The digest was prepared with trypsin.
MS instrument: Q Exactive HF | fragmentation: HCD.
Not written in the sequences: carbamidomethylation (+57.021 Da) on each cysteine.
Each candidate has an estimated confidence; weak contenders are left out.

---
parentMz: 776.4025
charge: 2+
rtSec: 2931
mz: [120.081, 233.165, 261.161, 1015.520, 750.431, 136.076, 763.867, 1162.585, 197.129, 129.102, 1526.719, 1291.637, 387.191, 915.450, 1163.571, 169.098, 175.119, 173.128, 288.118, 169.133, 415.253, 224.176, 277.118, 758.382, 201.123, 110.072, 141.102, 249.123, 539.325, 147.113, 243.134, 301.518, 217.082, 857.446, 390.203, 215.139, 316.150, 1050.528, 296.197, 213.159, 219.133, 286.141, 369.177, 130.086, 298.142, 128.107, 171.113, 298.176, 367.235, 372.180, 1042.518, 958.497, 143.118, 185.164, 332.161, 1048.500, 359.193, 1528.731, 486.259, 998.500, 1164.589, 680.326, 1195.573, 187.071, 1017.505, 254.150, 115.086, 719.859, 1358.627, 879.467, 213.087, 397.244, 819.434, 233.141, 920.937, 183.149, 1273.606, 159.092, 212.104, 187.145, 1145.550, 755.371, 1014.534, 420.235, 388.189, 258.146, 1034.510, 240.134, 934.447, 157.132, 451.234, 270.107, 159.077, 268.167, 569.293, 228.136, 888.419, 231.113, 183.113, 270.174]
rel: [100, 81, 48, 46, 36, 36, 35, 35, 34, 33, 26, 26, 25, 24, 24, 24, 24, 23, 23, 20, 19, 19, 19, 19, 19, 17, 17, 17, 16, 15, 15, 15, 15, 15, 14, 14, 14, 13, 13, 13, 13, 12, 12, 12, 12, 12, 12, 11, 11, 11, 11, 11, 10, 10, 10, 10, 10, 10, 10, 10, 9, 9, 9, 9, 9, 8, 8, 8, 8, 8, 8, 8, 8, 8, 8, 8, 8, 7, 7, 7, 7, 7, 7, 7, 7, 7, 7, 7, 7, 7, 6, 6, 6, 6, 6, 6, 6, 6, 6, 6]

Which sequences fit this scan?
LFEFGTVYRYEK 90%

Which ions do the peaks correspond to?
y1 147.113
y5 758.382
y6 857.446
y7 958.497
y8 1015.520
y9 1162.585
y10 1291.637
y11++ 719.859
b2 261.161
b3 390.203
y1-H2O 129.102
y1-NH3 130.086
y2-H2O 258.146
y8-NH3 998.500
y9-NH3 1145.550
y10-H2O 1273.606
a2 233.165
immonium F 120.081
immonium Y 136.076

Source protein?
Threonine--tRNA ligase (thrS, A0ABY6I2I6), residues 373 to 384.

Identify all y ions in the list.
y1, y5, y6, y7, y8, y9, y10 and y11.

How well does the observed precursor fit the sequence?
Expected m/z 776.3957; deviation +8.7 ppm.

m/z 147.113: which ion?
Peak m/z 147.113 -> y1: the last residue (K), charge 1+.